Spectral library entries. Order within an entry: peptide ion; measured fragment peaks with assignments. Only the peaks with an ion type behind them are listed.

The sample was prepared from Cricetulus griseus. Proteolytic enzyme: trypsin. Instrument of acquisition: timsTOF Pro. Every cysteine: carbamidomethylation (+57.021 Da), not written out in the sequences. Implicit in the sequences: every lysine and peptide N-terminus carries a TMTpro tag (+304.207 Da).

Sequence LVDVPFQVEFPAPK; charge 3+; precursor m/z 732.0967
<peaks>
101.072:0.07 Imm-Q
120.082:0.66 Imm-F
305.212:0.03 whole tag
373.187:0.21 internal PFQ
418.298:0.10 b1
432.267:0.05 y5++
451.318:0.12 y1
472.253:0.04 internal VPFQ
517.369:0.09 b2
548.372:1.00 y2
601.300:0.03 internal PFQVE
619.405:0.14 y3
632.390:0.80 b3
716.461:0.84 y4
828.513:0.12 b5
863.528:0.11 y5
975.581:0.24 b6
1103.643:0.07 b7
</peaks>
P(correct): 99%

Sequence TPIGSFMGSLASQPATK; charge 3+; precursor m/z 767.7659
<peaks>
120.082:0.56 Imm-F
406.263:0.18 b1
451.317:0.08 y1
552.363:0.18 y2
588.397:0.03 a3
616.395:0.16 b3
623.402:0.15 y3
673.417:0.16 b4
702.448:0.03 y4-H2O
720.454:1.00 y4
732.454:0.02 a5
742.441:0.26 b5-H2O
760.449:0.37 b5
831.488:0.04 y5-NH3
848.518:0.04 y5
889.513:0.03 b6-H2O
907.515:0.39 b6
918.525:0.05 y6-NH3
935.548:0.06 y6
1038.559:0.08 b7
1095.579:0.14 b8
1164.596:0.08 b9-H2O
1182.607:0.10 b9
</peaks>
P(correct): 99%

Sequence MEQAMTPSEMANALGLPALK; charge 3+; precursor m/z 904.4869
<peaks>
102.055:0.03 Imm-E
296.124:0.02 internal PSE-H2O
314.133:0.03 internal PSE
451.320:0.13 y1
516.210:0.04 internal PSEMA
564.405:0.03 y2
630.256:0.07 internal PSEMAN
635.437:0.03 y3
693.357:0.05 b3
732.493:1.00 y4
764.393:0.10 b4
895.433:0.16 b5
902.595:0.15 y6
978.462:0.03 b6-H2O
996.484:0.38 b6
1015.689:0.06 y7
1291.606:0.13 b9-H2O
1511.700:0.07 b11
1607.706:0.05 b12-H2O
1696.762:0.47 b13
</peaks>
P(correct): 99%